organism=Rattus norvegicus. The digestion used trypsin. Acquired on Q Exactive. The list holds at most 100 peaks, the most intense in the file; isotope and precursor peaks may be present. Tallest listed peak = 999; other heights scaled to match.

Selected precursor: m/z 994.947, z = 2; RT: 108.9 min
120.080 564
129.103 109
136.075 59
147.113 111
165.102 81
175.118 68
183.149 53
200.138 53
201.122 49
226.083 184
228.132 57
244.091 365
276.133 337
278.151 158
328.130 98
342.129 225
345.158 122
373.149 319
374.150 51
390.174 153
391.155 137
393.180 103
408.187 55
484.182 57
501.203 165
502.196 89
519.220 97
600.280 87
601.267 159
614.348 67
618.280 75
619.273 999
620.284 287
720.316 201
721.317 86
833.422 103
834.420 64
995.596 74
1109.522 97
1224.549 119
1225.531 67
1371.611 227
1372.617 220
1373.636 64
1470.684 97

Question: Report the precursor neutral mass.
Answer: Neutral mass: 1987.879 Da; formula: (m/z − 1.00728) × 2.

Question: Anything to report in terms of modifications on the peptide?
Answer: No modification to report.

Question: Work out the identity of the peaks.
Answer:
147.11,y1
278.15,y2
393.18,y3
619.27,y5
720.32,y6
833.42,y7
1109.52,y9
1224.55,y10
1371.61,y11
1470.68,y12
244.09,b2
391.16,b3
519.22,b4
618.28,b5
129.10,y1-H2O
226.08,b2-H2O
373.15,b3-H2O
501.20,b4-H2O
502.20,b4-NH3
600.28,b5-H2O
601.27,b5-NH3
200.14,int QV-CO
228.13,int QV
276.13,int FQ
342.13,int PED
390.17,int NFQ
120.08,F immonium
374.15,b3-H2O 13C
721.32,y6 13C
834.42,y7 13C
1372.62,y11 13C

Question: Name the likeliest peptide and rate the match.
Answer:
* ENFQVFDFELTPEDMK (99%)

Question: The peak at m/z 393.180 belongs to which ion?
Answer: It is y3 at m/z 393.180: the last 3 residues (DMK), charge 1+.